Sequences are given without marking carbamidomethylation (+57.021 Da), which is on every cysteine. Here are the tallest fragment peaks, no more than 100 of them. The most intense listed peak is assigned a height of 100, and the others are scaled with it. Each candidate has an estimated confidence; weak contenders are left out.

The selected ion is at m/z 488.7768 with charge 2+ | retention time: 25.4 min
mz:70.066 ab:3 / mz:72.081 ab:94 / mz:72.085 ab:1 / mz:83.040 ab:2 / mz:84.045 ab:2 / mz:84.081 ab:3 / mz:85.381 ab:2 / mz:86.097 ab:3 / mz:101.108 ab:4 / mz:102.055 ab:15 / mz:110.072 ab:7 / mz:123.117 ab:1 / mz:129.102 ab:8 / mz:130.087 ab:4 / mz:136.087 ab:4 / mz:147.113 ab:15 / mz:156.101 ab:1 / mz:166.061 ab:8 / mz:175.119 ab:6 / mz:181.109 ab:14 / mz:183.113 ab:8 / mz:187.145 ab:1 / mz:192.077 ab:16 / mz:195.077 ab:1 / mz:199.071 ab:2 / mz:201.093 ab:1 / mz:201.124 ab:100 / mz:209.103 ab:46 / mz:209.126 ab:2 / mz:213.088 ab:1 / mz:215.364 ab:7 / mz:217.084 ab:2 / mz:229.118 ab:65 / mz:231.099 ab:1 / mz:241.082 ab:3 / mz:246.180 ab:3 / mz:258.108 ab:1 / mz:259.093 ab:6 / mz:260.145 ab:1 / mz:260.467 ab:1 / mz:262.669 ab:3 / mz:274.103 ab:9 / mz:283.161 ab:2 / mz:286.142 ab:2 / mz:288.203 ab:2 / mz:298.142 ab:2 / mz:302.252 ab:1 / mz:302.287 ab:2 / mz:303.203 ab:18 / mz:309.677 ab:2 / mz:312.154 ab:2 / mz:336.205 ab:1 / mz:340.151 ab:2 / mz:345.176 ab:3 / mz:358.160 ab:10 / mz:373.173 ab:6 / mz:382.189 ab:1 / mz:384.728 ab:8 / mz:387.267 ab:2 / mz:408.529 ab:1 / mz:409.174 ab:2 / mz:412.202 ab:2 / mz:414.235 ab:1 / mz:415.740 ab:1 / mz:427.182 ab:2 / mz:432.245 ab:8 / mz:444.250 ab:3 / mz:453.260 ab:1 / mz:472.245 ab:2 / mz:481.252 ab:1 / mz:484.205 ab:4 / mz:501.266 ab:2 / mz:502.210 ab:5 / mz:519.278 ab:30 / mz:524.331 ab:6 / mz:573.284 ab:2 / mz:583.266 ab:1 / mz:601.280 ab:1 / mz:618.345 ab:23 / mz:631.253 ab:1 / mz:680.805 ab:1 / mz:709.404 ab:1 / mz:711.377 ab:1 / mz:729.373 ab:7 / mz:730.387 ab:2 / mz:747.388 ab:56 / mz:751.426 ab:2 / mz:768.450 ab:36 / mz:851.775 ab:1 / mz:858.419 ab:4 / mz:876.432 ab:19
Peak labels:
175.119  y1
288.203  y2
387.267  y3
524.331  y4
262.669  y4(2+)
336.205  y5(2+)
768.450  y6
384.728  y6(2+)
453.260  y7(2+)
209.103  b2
345.176  b6(2+)
751.426  y6-17
181.109  a2
382.189  HPF internal
70.066  imm. P
72.081  imm. V
86.097  imm. L/I
110.072  imm. H
Interpretation: AHPFHVLR [99%]
Share of listed intensity explained: 31%

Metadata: The origin of the sample is Ectocarpus siliculosus. Experimental condition: strain: Ec32; material: histones from isolated nuclei; extract: acid-extracted histones, SDS-PAGE gel band, protease digest. Enzyme: trypsin. Fragment spectra were generated by HCD and measured on Q Exactive HF-X.